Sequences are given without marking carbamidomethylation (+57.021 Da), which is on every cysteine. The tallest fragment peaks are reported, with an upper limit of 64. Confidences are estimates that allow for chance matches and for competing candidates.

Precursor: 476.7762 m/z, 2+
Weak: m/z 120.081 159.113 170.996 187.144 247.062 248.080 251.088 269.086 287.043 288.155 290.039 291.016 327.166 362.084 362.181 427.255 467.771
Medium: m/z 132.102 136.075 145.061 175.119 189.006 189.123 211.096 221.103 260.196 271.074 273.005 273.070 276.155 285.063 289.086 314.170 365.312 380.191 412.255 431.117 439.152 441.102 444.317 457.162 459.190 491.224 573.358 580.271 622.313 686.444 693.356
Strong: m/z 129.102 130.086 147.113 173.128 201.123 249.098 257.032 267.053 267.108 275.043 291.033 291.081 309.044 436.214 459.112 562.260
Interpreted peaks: y1 +K 147.113; y2 +L 260.196; y4 +AL 444.317; y5 +E 573.358; y6 +L 686.444; y7++ +H 412.255; b2 +EH 267.108; b3 +L 380.191; b5 +EA 580.271; b6 +L 693.356; y1-H2O 129.102; y1-NH3 130.086; b2-H2O 249.098; b3-H2O 362.181; b4-H2O 491.224; b5-H2O 562.260; precursor-H2O++ 467.771; internal-LEA 314.170; internal-LEAL 427.255
Candidates, best first:
1. EHLEALLK - 0.99
Explained intensity: 31%
Taxon: Homo sapiens
Neutral mass: 951.538 Da

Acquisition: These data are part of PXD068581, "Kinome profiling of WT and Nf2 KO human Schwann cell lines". The sample under study is from Homo sapiens. The sample: strain: hTERT ipn02.3 2lambda Schwann cell line; material: cultured Schwann cells; genotype: NF2 knockout; clone: NF2 knockout clone 3; medium: DMEM with 10% fetal bovine serum; extract: multiplexed kinase inhibitor bead (MIB) enrichment. The proteins had been digested by trypsin. Acquisition: HCD on Q Exactive HF.